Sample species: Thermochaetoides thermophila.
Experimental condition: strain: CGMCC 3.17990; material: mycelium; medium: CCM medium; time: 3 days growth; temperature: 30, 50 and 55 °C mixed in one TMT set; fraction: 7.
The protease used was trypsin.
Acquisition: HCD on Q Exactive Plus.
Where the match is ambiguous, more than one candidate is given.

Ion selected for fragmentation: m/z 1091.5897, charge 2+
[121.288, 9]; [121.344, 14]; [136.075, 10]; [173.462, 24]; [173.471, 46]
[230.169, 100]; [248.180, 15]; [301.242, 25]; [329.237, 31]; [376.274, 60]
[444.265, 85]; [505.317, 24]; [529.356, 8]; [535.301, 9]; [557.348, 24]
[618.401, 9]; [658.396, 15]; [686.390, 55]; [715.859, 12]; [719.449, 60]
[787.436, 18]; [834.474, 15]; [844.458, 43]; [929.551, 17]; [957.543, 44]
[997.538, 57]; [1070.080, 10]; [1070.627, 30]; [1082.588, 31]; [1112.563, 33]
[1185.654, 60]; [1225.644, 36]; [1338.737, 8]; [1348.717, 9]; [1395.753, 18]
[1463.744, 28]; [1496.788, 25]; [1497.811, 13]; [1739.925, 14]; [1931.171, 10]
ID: (+229.16)-VDLETGIIDYDTLEK(+229.16), 90%
Modified residues: a TMT 6/10/11-plex tag on the N-terminus and a TMT 6/10/11-plex tag on K15; Chemical formula: C92[13C]8H162N18[15N]2O33; Calculated mass: 2181.1822 Da; Precursor mass error: -8.0 ppm; Intensity explained: 85%; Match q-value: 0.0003; Measured neutral mass: 2181.165 Da
Ion assignments: y_1 = 376.274, y_2 = 505.317, y_3 = 618.401, y_4 = 719.449, y_5 = 834.474, y_6 = 997.538, y_7 = 1112.563, y_8 = 1225.644, y_9 = 1338.737, y_10 = 1395.753, y_11 = 1496.788, b_1 = 329.237, b_2 = 444.265, b_3 = 557.348, b_4 = 686.390, b_5 = 787.436, b_6 = 844.458, b_7 = 957.543, b_8 = 1070.627, b_9 = 1185.654, b_10 = 1348.717, b_11 = 1463.744, a_1 = 301.242, a_3 = 529.356, a_4 = 658.396, a_7 = 929.551, precursor-H2O(2+) = 1082.588, imm(Y) = 136.075, cleaved tag = 230.169